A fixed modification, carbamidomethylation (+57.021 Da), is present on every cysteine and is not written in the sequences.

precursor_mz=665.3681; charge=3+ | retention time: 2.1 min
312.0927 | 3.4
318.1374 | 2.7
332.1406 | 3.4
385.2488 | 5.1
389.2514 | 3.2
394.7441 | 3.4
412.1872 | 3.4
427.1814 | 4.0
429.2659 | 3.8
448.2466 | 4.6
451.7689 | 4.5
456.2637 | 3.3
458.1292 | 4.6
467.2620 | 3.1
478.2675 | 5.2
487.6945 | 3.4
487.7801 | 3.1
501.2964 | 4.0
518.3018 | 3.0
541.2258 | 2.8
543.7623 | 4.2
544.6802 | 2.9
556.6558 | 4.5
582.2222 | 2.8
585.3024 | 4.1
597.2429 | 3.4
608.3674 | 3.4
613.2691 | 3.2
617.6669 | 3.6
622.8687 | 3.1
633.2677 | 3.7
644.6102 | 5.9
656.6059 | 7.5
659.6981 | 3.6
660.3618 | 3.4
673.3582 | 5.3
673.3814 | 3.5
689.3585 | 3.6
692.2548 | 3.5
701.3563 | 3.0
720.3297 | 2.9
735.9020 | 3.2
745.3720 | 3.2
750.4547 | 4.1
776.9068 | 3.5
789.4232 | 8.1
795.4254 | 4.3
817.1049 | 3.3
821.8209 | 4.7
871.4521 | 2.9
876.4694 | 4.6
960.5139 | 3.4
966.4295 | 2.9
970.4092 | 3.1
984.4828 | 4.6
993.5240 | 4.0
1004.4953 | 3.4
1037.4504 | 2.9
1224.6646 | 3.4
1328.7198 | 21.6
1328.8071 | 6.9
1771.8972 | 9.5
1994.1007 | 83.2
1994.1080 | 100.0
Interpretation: RIFEKLDVENTIEIFK
Estimated confidence: 60%
Other candidates: none
Interpreted peaks: y_3-18 = 389.2514, b_8(2+) = 501.2964, y_4-18 = 518.3018, precursor-17(3+) = 659.6981, b_11(2+) = 673.3582, y_13(2+) = 789.4232, y_8 = 993.5240, precursor = 1994.1007

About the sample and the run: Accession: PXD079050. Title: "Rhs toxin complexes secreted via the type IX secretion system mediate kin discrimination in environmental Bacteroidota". The sample was taken from Chryseobacterium nematophagum. Sample details: material: culture supernatant (secreted proteins); time: overnight culture; extract: TCA precipitation. Protein digestion was performed with trypsin. The measurements were made on timsTOF HT.